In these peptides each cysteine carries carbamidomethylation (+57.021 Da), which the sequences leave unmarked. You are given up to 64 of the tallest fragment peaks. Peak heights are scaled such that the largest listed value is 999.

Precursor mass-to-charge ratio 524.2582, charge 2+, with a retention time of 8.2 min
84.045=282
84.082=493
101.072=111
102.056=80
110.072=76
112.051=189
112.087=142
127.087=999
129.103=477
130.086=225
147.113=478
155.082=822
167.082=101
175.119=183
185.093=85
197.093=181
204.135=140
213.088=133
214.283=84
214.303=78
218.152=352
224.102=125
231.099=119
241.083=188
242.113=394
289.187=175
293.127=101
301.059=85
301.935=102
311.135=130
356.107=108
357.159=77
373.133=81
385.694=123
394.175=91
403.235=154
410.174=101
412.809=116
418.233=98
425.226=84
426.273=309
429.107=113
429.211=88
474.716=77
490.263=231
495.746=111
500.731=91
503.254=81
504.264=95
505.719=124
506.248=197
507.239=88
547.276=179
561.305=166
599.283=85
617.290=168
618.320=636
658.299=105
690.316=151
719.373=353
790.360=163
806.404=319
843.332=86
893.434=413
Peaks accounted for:
84.05 Imm-Q-NH3
84.08 Imm-K-NH3
101.07 Imm-Q
127.09 a2+
129.10 y1-H2O+
130.09 y1-NH3+
147.11 y1+
155.08 b2+
167.08 PS-H2O internal
185.09 PS internal
218.15 y2+
224.10 b3-H2O+
242.11 b3+
311.14 b4-H2O+
403.24 y4+
490.26 y5+
495.75 y11++
561.31 y6+
618.32 y7+
719.37 y8+
806.40 y9+
893.43 y10+
Suggested sequence: GPSSTGASGQAK
P(correct): 99%
Modifications: none
Molecular formula: C41H70N14O18
Mass error: +2.5 ppm
Backbone bonds with an ion: 10 of 11
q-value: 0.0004
From protein: SAFB-like transcription modulator (SLTM, Q9NWH9)
Taxon: Homo sapiens
Observed mass: 1046.502 Da
Stretches of unproven order: G9-Q10
Probable co-eluting peptide: EEDQEEAAK (2+), giving y3+ 289.19, y4+ 418.23, y5+ 547.28, y7+ 790.36

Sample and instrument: Species: Homo sapiens. Conditions of this sample: treatment: vehicle (DMSO); time: 7 h; method: label-free. Protease used: trypsin. The method of fragmentation was HCD.